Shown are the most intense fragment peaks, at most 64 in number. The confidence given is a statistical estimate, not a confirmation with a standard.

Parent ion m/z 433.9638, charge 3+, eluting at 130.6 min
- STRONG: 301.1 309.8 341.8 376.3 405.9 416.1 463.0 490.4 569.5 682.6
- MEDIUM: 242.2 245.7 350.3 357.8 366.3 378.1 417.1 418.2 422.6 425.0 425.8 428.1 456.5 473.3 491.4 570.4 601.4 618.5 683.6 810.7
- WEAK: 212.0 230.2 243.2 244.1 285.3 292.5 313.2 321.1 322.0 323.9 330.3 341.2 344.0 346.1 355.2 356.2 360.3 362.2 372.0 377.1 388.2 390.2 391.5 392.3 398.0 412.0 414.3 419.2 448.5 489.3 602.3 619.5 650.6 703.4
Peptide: [TMT6plex]-ILILQNK[TMT6plex]
Certainty: 40%
Next best: [TMT6plex]-LILLQNK[TMT6plex] - 30%; [TMT6plex]-LLLIQNK[TMT6plex] - 30%
I/L variants: identical fragment masses.
Assigned peaks, assuming the first:
376.3,y1
490.4,y2
245.7,y2^2+
618.5,y3
309.8,y3^2+
366.3,y4^2+
422.6,y5^2+
456.5,b2
569.5,b3
682.6,b4
341.8,b4^2+
810.7,b5
405.9,b5^2+
463.0,b6^2+
473.3,y2-NH3
601.4,y3-NH3
428.1,parent-H2O^3+
377.1,y1 13C
491.4,y2 13C
570.4,b3 13C
602.3,y3-NH3 13C
619.5,y3 13C
683.6,b4 13C

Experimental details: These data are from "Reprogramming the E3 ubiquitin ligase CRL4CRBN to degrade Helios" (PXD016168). Sampled organism(s): Homo sapiens. Experimental condition: run type: fraction series; strain: Jurkat; material: cells; health: T-cell acute lymphoblastic leukemia cell line; time: 4 hours; tmt channels: vehicle (DMSO) x3, ALV1 1 µM, ALV2 1 µM; fraction: 18. Digested with trypsin. Spectra were recorded on Orbitrap Fusion Lumos using CID fragmentation. MS2 resolution: low (0.5 m/z tolerance).